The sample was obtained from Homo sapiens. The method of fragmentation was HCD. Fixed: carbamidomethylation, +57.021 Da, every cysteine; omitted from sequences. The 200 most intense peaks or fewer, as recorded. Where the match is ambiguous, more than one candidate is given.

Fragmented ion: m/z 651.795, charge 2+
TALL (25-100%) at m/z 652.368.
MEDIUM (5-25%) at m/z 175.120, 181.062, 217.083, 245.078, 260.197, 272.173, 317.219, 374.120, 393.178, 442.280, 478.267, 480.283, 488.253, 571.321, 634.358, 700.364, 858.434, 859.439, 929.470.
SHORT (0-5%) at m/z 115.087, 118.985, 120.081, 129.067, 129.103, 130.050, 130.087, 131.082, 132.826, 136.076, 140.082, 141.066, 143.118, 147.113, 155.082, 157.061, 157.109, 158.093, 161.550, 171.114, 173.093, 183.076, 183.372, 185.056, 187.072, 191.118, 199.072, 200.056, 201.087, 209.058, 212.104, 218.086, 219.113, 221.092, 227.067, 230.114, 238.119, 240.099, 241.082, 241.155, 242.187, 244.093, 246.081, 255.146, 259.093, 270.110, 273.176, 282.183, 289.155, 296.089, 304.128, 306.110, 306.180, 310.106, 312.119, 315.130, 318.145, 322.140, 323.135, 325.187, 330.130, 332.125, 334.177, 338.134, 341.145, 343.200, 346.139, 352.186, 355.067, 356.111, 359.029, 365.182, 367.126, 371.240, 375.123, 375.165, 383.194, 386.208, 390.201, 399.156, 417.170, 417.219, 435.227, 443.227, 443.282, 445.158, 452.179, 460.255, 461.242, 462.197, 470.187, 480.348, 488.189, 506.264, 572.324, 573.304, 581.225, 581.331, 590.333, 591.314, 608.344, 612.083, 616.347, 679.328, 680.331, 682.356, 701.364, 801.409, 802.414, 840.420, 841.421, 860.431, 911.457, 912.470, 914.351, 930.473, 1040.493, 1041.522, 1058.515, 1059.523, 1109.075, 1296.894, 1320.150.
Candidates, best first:
#1 DEEAGTEEAVPR (confident, 99%)
Modifications: none
Elemental formula: C52H83N15O24
Monoisotopic mass: 1301.5735 Da
Intensity explained: 40%
Cleavages seen: 10 of 11
Protein match: Cdc42 effector protein 4 (CDC42EP4, Q9H3Q1)
Protein's organism: Homo sapiens
Stretches of unproven order: D1-E2
Fragment matches: y2 = 272.173, b2 = 245.078, y8 = 858.434, a2 = 217.083, y9 = 929.470, y5 = 571.321, y4 = 442.280, b3 = 374.120, y6 = 700.364, y8 iso1 = 859.439, y1 = 175.120, y3 = 371.240, y7 = 801.409, y9 iso1 = 930.473, y10 = 1058.515, y2 iso1 = 273.176, y9-H2O = 911.457, y2-NH3 = 255.146, y8-H2O = 840.420, y6 iso1 = 701.364, y5 iso1 = 572.324, b3-H2O = 356.111, EA internal = 201.087, y7 iso1 = 802.414, y10 iso1 = 1059.523, b2 iso1 = 246.081, b2-H2O = 227.067, y4 iso1 = 443.282, EE-H2O internal = 241.082, b4 = 445.158, EA-CO internal = 173.093, b3 iso1 = 375.123, EEA-H2O internal = 312.119, y6-H2O = 682.356, EE internal = 259.093, EEA internal = 330.130, AG internal = 129.067, y8-H2O iso1 = 841.421, AGT internal = 230.114, AV internal = 171.114, AGT-H2O internal = 212.104, a2 iso1 = 218.086, y1-NH3 = 158.093, AV-CO internal = 143.118, EA-H2O internal = 183.076, y1-H2O = 157.109